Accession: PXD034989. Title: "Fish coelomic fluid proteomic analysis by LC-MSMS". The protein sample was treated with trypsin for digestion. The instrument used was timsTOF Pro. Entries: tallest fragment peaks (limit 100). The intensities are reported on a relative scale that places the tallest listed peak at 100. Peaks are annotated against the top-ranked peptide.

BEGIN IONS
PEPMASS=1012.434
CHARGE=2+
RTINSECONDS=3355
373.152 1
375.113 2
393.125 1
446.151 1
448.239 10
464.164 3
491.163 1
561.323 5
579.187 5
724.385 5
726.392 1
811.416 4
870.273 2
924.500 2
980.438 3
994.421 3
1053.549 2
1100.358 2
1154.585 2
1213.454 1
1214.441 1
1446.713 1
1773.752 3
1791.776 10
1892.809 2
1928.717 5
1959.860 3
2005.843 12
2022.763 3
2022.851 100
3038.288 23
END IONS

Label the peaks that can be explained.
448.239,y4+
561.323,y5+
724.385,y6+
811.416,y7+
924.500,y8+
1053.549,y9+
1154.585,y10+
1791.776,y16+
1892.809,y17+
393.125,b3+
464.164,b4+
579.187,b5+
870.273,b8+
1100.358,b10+
1213.454,b11+
1773.752,y16-H2O+
375.113,b3-H2O+
446.151,b4-H2O+
980.438,parent-CH4SO++

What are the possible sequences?
MTC(+57.02)ADGSM(+15.99)TELSYISVDK
Probability: 0.99

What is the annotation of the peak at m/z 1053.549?
m/z: 1053.549 | Ion: y9+ | Description: the last 9 residues (ELSYISVDK), charge 1+

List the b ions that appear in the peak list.
b3, b4, b5, b8, b10 and b11.

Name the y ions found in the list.
y4, y5, y6, y7, y8, y9, y10, y16 and y17.